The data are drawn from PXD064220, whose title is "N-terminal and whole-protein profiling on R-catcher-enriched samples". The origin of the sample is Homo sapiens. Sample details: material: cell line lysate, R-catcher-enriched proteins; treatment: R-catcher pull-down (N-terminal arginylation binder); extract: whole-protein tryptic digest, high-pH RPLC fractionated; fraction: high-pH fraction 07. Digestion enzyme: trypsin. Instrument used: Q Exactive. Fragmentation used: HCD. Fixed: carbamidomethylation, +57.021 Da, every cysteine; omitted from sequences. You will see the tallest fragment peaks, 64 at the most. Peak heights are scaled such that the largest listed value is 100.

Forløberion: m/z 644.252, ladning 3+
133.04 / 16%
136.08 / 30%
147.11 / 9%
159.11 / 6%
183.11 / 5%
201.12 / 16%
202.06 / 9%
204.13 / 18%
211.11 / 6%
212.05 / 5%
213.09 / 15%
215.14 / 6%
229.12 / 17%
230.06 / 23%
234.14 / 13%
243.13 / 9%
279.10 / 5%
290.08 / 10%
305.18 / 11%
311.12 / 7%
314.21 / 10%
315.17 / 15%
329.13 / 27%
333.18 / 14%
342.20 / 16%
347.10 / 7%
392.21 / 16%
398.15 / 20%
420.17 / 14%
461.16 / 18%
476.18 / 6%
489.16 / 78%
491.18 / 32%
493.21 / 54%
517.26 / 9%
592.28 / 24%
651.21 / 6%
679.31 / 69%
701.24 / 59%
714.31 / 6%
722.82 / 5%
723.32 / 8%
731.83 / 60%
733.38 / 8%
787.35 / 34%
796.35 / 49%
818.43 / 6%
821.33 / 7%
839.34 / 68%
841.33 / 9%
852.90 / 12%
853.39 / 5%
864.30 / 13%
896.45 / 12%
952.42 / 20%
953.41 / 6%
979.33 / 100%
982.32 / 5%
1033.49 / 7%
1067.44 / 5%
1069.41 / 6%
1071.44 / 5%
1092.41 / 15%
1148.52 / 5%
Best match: CS[Dehydrated]VCPDYDLCSVCEGK (strong, 90%)
Mods: dehydration on S2 | Calculated mass: 1929.7365 Da | Explained intensity: 68% | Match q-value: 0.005 | Protein match: Sequestosome-1 (SQSTM1, Q13501) | Location: 142-157 | Taxon: Homo sapiens | Observed mass: 1929.734 Da
Annotated peaks:
133.04,a1
136.08,Imm-Y
147.11,y1
201.12,internal DL-CO
202.06,a2
204.13,y2
212.05,b2-H2O
213.09,internal PD
229.12,internal DL
230.06,b2
279.10,internal DY
290.08,internal CE
311.12,b3-H2O
315.17,y3-H2O
329.13,b3
333.18,y3
347.10,internal CEG
420.17,y7++
461.16,a4
476.18,y4-NH3
489.16,b4
491.18,internal PDYD
493.21,y4
592.28,y5
679.31,y6
701.24,b6
821.33,y7-H2O
839.34,y7
864.30,b7
952.42,y8
979.33,b8
1067.44,y9
1092.41,b9